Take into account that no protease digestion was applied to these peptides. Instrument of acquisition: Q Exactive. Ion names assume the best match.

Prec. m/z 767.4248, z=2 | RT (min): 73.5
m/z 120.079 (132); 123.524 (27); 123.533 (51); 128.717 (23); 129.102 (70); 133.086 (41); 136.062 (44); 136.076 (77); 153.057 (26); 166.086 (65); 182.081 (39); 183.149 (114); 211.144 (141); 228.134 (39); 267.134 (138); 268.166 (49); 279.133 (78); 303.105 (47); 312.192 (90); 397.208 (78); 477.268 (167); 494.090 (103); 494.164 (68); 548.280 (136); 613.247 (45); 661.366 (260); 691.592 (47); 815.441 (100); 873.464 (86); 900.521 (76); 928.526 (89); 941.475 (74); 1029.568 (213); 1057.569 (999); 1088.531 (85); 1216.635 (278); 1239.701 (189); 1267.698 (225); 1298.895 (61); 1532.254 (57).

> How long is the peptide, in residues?
It has 13 residues.

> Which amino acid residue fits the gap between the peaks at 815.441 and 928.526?
The residue matching the gap of 113.085 is leucine or isoleucine (L/I), residue mass 113.084.

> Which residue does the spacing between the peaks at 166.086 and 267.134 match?
A gap of 101.048 fits threonine (T), residue mass 101.048.

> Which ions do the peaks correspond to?
y1 = 166.086, y2 = 267.134, y4 = 477.268, y8 = 873.464, b4 = 548.280, b5 = 661.366, b7 = 815.441, b8 = 928.526, b9 = 1057.569, b11 = 1267.698, a9 = 1029.568, a11 = 1239.701, int IP-CO = 183.149, int IP = 211.144, int IPG = 268.166, int PIT = 312.192, int EIPG = 397.208, immonium F = 120.079, immonium Y = 136.076

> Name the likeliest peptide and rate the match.
RVYEIPGLEPITF
Confidence in the match: 99%

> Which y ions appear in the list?
y1, y2, y4 and y8.

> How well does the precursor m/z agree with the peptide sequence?
Computed m/z 767.4192, giving +7.3 ppm error.